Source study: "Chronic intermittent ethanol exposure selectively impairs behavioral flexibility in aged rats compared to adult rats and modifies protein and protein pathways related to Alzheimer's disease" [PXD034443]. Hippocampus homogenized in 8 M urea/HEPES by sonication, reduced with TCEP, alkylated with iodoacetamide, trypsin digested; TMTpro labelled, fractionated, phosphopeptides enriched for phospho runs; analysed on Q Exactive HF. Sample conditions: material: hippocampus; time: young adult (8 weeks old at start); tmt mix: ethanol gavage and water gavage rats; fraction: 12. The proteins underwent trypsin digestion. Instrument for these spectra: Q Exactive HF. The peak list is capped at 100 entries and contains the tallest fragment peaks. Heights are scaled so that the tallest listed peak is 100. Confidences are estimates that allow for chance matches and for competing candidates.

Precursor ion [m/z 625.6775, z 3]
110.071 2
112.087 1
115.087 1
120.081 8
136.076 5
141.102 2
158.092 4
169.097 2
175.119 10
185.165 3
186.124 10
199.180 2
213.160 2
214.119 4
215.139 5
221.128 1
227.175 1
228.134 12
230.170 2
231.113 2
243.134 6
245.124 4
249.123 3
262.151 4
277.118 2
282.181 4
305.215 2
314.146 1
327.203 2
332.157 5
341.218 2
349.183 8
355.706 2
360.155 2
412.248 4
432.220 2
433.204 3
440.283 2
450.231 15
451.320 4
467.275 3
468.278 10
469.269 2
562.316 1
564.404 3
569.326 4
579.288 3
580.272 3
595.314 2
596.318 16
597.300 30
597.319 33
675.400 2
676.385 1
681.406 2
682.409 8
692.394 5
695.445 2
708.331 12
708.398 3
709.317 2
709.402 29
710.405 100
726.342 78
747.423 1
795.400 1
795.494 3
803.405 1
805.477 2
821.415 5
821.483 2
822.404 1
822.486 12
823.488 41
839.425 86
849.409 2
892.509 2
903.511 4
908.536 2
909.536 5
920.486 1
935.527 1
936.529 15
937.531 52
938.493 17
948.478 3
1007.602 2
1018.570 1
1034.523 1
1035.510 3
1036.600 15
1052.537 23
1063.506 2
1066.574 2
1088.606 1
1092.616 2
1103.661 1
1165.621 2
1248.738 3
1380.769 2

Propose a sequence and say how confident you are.
[TMTpro]-YELLNVLEFTSSR
How sure: 0.99

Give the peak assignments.
175.119 → y1
262.151 → y2
349.183 → y3
450.231 → y4
597.300 → y5
726.342 → y6
839.425 → y7
938.493 → y8
1052.537 → y9
1165.621 → y10
468.278 → b1
597.319 → b2
710.405 → b3
823.488 → b4
937.531 → b5
1036.600 → b6
158.092 → y1-NH3
245.124 → y2-NH3
332.157 → y3-NH3
432.220 → y4-H2O
433.204 → y4-NH3
579.288 → y5-H2O
580.272 → y5-NH3
708.331 → y6-H2O
709.317 → y6-NH3
821.415 → y7-H2O
822.404 → y7-NH3
920.486 → y8-H2O
1034.523 → y9-H2O
1035.510 → y9-NH3
692.394 → b3-H2O
805.477 → b4-H2O
440.283 → a1
569.326 → a2
682.409 → a3
795.494 → a4
909.536 → a5
185.165 → internal VL-CO
186.124 → internal NV-CO
199.180 → internal LL-CO
213.160 → internal VL
214.119 → internal NV
215.139 → internal EL-CO
221.128 → internal FT-CO
227.175 → internal LL
228.134 → internal LN
231.113 → internal FT-H2O
243.134 → internal EL
249.123 → internal FT
277.118 → internal EF
327.203 → internal LNV
341.218 → internal LLN
112.087 → immonium R-NH3
120.081 → immonium F
136.076 → immonium Y
305.215 → whole tag

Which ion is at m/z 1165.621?
The m/z 1165.621 peak is y10, meaning the last 10 residues (LNVLEFTSSR), charge 1+.

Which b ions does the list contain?
b1, b2, b3, b4, b5 and b6.

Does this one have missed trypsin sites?
No missed sites.

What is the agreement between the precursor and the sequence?
Computed m/z 625.6776, giving -0.2 ppm error.